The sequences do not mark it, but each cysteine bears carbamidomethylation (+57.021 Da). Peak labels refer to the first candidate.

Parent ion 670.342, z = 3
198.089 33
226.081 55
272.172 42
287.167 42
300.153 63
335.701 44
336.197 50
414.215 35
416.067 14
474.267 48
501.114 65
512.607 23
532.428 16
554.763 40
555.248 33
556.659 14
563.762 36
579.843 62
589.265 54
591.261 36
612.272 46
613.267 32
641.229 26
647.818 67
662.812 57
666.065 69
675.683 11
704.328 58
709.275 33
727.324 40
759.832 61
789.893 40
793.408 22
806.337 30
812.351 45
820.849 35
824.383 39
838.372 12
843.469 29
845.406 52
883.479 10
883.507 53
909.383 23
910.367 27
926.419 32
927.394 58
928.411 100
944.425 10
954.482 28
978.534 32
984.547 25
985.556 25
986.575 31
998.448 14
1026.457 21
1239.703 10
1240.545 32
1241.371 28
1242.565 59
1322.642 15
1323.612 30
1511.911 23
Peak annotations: y8 (883.507); y4 (474.267); b7 (812.351); y6(2+) (335.701); a2 (272.172); y5(2+) (287.167); y15-NH3(2+) (789.893); b3 (414.215); b11 (1240.545); y9 (984.547); y9 iso1 (985.556); b8-NH3 (909.383)
First choice: WINPGDENVTNVPVIADR
Posterior probability: 90%
Modified residues: none
Calculated monoisotopic mass: 2008.0014 Da
Protein match: TonB-linked outer membrane protein, SusC/RagA family (SAMN05444388_11091, A0A1M5SQC9)
Protein positions: 1118-1135
Precursor neutral mass: 2008.004 Da

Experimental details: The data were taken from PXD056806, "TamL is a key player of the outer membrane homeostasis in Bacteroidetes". Sample species: Flavobacterium johnsoniae. Conditions of this sample: medium: CYE medium. The proteins underwent trypsin digestion. Measured on timsTOF Pro.